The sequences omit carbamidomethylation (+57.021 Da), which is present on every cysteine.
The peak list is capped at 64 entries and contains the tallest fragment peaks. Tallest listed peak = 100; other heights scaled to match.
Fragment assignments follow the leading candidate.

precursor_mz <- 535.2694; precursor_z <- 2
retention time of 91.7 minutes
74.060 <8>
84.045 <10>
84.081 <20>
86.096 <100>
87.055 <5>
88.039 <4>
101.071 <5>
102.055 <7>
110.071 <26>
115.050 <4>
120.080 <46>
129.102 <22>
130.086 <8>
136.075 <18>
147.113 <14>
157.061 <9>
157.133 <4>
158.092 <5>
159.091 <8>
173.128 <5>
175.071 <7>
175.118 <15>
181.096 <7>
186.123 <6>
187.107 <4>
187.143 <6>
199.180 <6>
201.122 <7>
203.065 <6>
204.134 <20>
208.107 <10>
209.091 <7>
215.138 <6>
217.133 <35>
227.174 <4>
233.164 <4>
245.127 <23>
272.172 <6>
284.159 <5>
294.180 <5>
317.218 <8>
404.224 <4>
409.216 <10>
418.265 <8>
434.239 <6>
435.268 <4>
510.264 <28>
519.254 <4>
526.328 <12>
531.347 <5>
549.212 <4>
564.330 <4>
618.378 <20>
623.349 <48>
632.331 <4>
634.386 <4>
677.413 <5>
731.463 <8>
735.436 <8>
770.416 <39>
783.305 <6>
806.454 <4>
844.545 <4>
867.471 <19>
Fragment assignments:
  175.12 y1 +R
  409.22 y3 +FS
  510.26 y4 +T
  623.35 y5 +L
  770.42 y6 +F
  867.47 y7 +P
  434.24 y7++
  203.07 b2 +SD
  158.09 y1-NH3
  245.13 y2-NH3
  175.07 a2
  187.14 internal LT-CO
  215.14 internal LT
  74.06 imm. T
  86.10 imm. L/I
  88.04 imm. D
  120.08 imm. F
Assignment: SDPFLTFSR (almost certain, 99%)
Mods: none
Elemental formula: C49H72N12O15
Precursor error: +0.2 ppm
Bonds covered: 6 of 8
Protein match: Nicotinic receptor-associated protein 1,Protein BONZAI 1,Protein BONZAI 2,Copine-5,Copine-8,Copine-1,Copine-2,Copine-A,Copine-4,Cop ine-9,Copine-7,Copine-6,Protein BONZAI 3,Copine-3 (MEDL_65607, A0A8S3V7M3)
Position in protein: 168-176
Organism: Mytilus edulis
Observed mass: 1068.524 Da

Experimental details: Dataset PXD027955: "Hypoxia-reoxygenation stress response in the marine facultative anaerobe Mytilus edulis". Species of origin: Mytilus edulis. The study tests how isolated mitochondria of the blue mussel respond to acute hypoxia-reoxygenation stress (10 min anoxia then 15 min reoxygenation) compared with normoxic controls. Enriched mitochondrial phosphoproteins were analysed by label-free LC-MS/MS in five biological replicates per condition. Sample conditions: material: digestive gland mitochondria; extract: phosphoprotein enrichment; treatment: normoxic control. For digestion, trypsin was used. Measured on Q Exactive.